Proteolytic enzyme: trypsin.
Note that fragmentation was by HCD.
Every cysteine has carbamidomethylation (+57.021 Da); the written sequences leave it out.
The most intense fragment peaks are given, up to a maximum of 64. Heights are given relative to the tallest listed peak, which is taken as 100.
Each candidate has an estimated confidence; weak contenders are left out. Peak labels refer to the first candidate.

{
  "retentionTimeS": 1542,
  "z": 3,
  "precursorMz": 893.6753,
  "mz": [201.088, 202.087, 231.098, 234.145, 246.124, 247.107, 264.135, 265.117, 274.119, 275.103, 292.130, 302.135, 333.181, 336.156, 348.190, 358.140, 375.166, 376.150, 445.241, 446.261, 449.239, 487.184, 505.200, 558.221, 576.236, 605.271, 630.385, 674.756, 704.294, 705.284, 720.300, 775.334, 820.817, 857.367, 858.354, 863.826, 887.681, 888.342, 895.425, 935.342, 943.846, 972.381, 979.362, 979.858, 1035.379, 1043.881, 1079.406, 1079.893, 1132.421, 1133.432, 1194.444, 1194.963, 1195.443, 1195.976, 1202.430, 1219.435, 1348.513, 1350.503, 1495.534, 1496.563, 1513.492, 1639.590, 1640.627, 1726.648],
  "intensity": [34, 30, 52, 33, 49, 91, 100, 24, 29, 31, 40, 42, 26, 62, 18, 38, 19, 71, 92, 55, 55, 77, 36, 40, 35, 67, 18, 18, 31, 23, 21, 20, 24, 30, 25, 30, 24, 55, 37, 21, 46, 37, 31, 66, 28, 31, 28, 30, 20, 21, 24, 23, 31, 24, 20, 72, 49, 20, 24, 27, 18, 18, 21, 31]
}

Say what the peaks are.
234.145 = y2 +SK, 348.190 = y3 +N, 445.241 = y4 +P, 605.271 = y5 +C, 720.300 = y6 +D, 857.367 = y7 +H, 972.381 = y8 +D, 1132.421 = y9 +C, 1219.435 = y10 +S, 1348.513 = y11 +E, 674.756 = y11^2, 1495.534 = y12 +F, 1639.590 = y14 +GS, 1726.648 = y15 +S, 863.826 = y15^2, 943.846 = y16^2 +C, 979.362 = y17^2 +A, 1043.881 = y18^2 +E, 1079.406 = y19^2 +A, 1194.444 = y21^2 +TE, 292.130 = b2 +QY, 1202.430 = y10-NH3, 1035.379 = y18-NH3^2, 274.119 = b2-H2O, 275.103 = b2-NH3, 375.166 = b3-H2O, 376.150 = b3-NH3, 505.200 = b4-NH3, 576.236 = b5-NH3, 704.294 = b6-H2O, 705.284 = b6-NH3, 775.334 = b7-H2O, 935.342 = b8-H2O, 264.135 = a2, 887.681 = p-H2O^3, 201.088 = int(EA), 231.098 = int(TE), 247.107 = int(YT-H2O), 265.117 = int(YT), 302.135 = int(TEA), 979.858 = y17^2 isotope, 1133.432 = y9 isotope

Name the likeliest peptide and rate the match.
QYTEAEACSGSFESCDHDCPNSK
Estimated confidence: confident, 99%
Alternative assignments: none

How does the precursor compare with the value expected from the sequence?
Theoretical m/z = 893.6725, thus error = +3.2 ppm.

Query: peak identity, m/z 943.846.
m/z 943.846 is assigned as y16^2, that is, the last 16 residues (CSGSFESCDHDCPNSK), charge 2+.

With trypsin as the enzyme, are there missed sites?
There are none.

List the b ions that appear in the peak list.
b2.